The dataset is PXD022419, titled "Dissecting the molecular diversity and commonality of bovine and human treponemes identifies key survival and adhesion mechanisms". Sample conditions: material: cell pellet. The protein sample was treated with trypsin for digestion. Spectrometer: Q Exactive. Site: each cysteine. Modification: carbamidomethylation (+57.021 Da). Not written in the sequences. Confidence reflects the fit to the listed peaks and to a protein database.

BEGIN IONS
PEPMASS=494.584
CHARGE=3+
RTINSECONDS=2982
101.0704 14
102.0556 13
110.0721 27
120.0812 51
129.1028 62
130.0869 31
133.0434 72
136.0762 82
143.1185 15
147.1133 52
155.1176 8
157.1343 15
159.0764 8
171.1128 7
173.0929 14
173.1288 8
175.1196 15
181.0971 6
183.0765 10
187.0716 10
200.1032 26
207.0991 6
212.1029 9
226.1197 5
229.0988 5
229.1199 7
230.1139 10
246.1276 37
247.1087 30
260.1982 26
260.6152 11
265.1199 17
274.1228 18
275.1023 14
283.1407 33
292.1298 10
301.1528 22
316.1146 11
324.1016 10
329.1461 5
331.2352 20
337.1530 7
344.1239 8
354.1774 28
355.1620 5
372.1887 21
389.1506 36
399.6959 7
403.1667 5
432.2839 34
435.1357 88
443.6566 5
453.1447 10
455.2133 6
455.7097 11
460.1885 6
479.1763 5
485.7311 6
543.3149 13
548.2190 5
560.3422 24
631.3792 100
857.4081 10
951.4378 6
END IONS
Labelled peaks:
147.1133	y1+
260.1982	y2+
331.2352	y3+
432.2839	y4+
560.3422	y5+
631.3792	y6+
453.1447	b3+
129.1028	y1-H2O+
130.0869	y1-NH3+
543.3149	y5-NH3+
275.1023	b2-H2O+
435.1357	b3-H2O+
548.2190	b4-H2O+
102.0556	a1+
265.1199	a2+
143.1185	internal AV-CO
159.0764	internal DA-CO
171.1128	internal AV
173.0929	internal TA
187.0716	internal DA
200.1032	internal AQ
212.1029	internal QT-H2O
229.1199	internal ID
230.1139	internal QT
246.1276	internal CI-CO
274.1228	internal CI
283.1407	internal AQT-H2O
301.1528	internal AQT
324.1016	internal YC
372.1887	internal AQTA
389.1506	internal CID
460.1885	internal CIDA
101.0704	immonium Q
133.0434	immonium C(cam)
136.0762	immonium Y
Assignment: EYCIDAVAQTAIK
Probability correct: 0.99
Chemical formula: C64H104N16O22S
Share of listed intensity explained: 74%
Cleavages seen: 7 of 12
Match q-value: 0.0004
From protein: D-isomer specific 2-hydroxyacid dehydrogenase NAD-binding domain-containing protein (HMPREF9195_01354, A0AA87NUD9)
Residues: 105-117
Measured neutral mass: 1480.730 Da
Order not fixed by the main ion series: E1-C3, I4-V7